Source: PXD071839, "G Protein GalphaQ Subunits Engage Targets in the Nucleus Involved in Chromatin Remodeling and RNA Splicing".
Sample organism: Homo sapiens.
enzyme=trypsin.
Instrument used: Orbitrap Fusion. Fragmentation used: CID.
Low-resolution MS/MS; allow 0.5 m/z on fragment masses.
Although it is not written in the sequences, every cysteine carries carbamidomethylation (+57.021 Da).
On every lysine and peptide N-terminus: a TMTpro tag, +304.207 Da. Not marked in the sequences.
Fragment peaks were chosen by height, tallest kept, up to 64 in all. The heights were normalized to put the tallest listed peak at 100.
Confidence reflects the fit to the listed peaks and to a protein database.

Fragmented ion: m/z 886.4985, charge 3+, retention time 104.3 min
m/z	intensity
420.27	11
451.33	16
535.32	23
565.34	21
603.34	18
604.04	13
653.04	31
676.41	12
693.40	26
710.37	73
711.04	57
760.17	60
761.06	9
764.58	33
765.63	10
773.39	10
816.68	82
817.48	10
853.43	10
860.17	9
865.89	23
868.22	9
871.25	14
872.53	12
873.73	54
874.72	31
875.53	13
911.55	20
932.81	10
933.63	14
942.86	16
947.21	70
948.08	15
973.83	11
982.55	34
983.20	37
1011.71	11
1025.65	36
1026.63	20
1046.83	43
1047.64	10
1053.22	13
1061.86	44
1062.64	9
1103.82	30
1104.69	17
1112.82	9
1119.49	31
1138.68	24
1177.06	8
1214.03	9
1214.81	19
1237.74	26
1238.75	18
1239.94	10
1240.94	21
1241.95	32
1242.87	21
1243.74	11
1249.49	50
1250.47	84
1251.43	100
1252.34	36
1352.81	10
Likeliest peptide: DDTHKVDVINFAQNK as its M+1 isotope
Certainty: low
Could also be: DDTHKVDVIN[+0.9840]FAQNK - very low
Species: Homo sapiens
Annotation (best match): b1 420.27; y1 451.33; b2 535.32; y2 565.34; b5 2+ 603.34; b6 2+ 653.04; y3-NH3 676.41; y3 693.40; b7 2+ 710.37; b8 2+ 760.17; y4 764.58; y4 iso1 765.63; b4 773.39; b9 2+ 816.68; b10 2+ 873.73; y5 911.55; y11-H2O 2+ 933.63; y11 2+ 942.86; b11 2+ 947.21; b12 2+ 982.55; y6 1025.65; y6 iso1 1026.63; b13 2+ 1046.83; y13 2+ 1061.86; b14 2+ 1103.82; y14 2+ 1119.49; y7 1138.68; y8 1237.74; y8 iso1 1238.75; y9 1352.81